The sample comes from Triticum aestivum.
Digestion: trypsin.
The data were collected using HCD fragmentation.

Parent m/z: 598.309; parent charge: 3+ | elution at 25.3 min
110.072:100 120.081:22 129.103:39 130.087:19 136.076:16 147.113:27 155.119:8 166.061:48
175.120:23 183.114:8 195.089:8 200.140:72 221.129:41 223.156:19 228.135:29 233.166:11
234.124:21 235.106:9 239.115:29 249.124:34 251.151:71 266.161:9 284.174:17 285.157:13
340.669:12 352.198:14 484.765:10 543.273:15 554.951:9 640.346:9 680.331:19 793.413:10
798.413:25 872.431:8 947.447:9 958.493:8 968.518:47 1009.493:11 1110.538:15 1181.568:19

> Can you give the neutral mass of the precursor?
1791.905 Da, calculated as (m/z − 1.00728) × 3.

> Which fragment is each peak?
y1 +K at 147.11, y2 +H at 284.17, y4 +MQ at 543.27, y5 +H at 680.33, y5^2+ at 340.67, y6 +I at 793.41, y8 +SE at 1009.49, y9 +T at 1110.54, y10 +A at 1181.57, b2 +IH at 251.15, b3 +T at 352.20, y1-H2O at 129.10, y1-NH3 at 130.09, y2-H2O at 266.16, a2 at 223.16, int. TF-CO at 221.13, int. HT at 239.12, int. TF at 249.12, immonium H at 110.07, immonium F at 120.08

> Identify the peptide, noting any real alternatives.
#1 IHTFIATSEIHMQHK 0.99